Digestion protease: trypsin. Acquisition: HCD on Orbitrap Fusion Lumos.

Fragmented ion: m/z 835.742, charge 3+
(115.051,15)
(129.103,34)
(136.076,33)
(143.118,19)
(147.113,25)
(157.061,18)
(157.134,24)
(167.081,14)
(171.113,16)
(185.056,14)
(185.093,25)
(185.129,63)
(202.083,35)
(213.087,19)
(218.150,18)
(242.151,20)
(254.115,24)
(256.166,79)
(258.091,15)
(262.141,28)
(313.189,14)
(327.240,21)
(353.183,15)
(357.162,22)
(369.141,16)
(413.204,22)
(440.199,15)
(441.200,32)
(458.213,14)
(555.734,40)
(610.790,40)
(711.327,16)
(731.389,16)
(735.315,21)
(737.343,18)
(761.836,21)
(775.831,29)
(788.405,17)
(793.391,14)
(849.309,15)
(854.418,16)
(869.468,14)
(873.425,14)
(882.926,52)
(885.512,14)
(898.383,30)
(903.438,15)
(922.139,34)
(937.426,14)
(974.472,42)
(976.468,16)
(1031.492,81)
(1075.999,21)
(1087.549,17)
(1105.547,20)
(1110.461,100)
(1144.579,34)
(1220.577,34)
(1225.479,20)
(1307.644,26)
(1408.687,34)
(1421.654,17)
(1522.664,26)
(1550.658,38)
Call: IAAVAEGEPC[+57.0215]VTYIGADGAGH[+57.0215]YVK
Posterior probability: 0.60
Other possibilities: IAAVAEGEPC[+57.0215]VTYIGAD[+57.0215]GAGHYVK, probability 0.10
The doubt is over which residue is modified.
Measured neutral mass: 2504.204 Da
Assignments for the leading candidate: {"y10": 1031.492, "b3": 256.166, "b2": 185.129, "y16²⁺": 882.926, "y9": 974.472, "y1-H2O": 129.103, "y13": 1408.687, "y11": 1144.579, "Y immonium": 136.076, "y12": 1307.644, "y1": 147.113, "a2": 157.134, "internal PC[+57.0215]V": 357.162, "y20²⁺": 1075.999, "internal AAV": 242.151, "y7": 788.405, "y6": 731.389, "y8": 903.438, "internal AAVA": 313.189}